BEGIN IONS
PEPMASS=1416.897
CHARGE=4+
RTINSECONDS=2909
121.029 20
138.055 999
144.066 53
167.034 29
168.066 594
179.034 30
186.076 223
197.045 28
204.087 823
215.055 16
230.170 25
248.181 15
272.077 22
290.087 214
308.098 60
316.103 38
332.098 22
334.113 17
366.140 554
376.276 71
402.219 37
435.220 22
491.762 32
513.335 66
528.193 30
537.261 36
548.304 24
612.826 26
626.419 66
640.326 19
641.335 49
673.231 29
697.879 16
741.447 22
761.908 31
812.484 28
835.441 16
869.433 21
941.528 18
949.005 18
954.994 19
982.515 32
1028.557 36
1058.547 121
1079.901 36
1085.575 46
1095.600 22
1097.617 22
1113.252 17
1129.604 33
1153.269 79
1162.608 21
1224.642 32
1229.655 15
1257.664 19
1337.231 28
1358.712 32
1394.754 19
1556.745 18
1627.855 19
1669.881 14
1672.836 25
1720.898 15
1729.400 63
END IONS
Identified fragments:
376.276 → y1
513.335 → y2
626.419 → y3
741.447 → y4
812.484 → y5
941.528 → y6
1028.557 → y7
1129.604 → y8
1257.664 → y9
1358.712 → y10
402.219 → b2
640.326 → b4
869.433 → b6
435.220 → b6²⁺
982.515 → b7
491.762 → b7²⁺
1095.600 → b8
548.304 → b8²⁺
1224.642 → b9
612.826 → b9²⁺
641.335 → b10²⁺
1394.754 → b11
697.879 → b11²⁺
761.908 → b12²⁺
1669.881 → b13
835.441 → b13²⁺
949.005 → b15²⁺
138.055 → HexNAc fragment oxonium
144.066 → HexNAc fragment oxonium
168.066 → HexNAc-2H2O oxonium
186.076 → HexNAc-H2O oxonium
204.087 → HexNAc oxonium
366.140 → HexHexNAc oxonium
528.193 → Hex2HexNAc oxonium
1085.575 → Y0³⁺
1153.269 → Y1³⁺
1627.855 → Y0²⁺
1729.400 → Y1²⁺
230.170 → tag ion
Interpretation: [+229.1629]-GDTHTQILEGLQFNLTQTSEADIHK[+229.1629] with an N-glycan of about 2409 Da, composition not settled, taking the precursor as the M+1 isotope peak 90%
Precursor neutral mass: 5663.559 Da

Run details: The biological source of the sample is Mus musculus. Enzyme: trypsin. Instrument: Q Exactive HF; fragmentation: HCD.